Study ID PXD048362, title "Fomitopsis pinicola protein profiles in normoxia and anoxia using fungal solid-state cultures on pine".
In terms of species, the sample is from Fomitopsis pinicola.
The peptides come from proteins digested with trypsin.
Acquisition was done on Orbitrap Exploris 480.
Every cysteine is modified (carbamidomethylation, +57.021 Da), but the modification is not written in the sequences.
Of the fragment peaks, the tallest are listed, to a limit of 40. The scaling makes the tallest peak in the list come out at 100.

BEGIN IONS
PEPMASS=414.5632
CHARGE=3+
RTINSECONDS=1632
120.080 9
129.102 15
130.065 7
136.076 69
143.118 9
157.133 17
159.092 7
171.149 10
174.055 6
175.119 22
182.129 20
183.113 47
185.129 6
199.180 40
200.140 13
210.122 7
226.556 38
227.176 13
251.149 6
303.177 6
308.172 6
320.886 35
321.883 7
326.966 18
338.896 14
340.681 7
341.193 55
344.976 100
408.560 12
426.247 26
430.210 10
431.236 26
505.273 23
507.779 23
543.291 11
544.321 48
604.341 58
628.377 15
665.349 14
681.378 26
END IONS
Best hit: QVYGIHLQQR
Reliability: very high
Mods: none
Calculated mass: 1240.6677 Da
Bonds covered: 7 of 9
Peaks accounted for: y1 at 175.119, y2 at 303.177, y3 at 431.236, y4 at 544.321, y5 at 681.378, y5++ at 341.193, y7++ at 426.247, y8++ at 507.779, b2-H2O at 210.122, b4-H2O at 430.210, b5-H2O at 543.291, b6-H2O++ at 340.681, a2 at 200.140, precursor-H2O+++ at 408.560, internal IH at 251.149, internal GIH at 308.172, imm Y at 136.076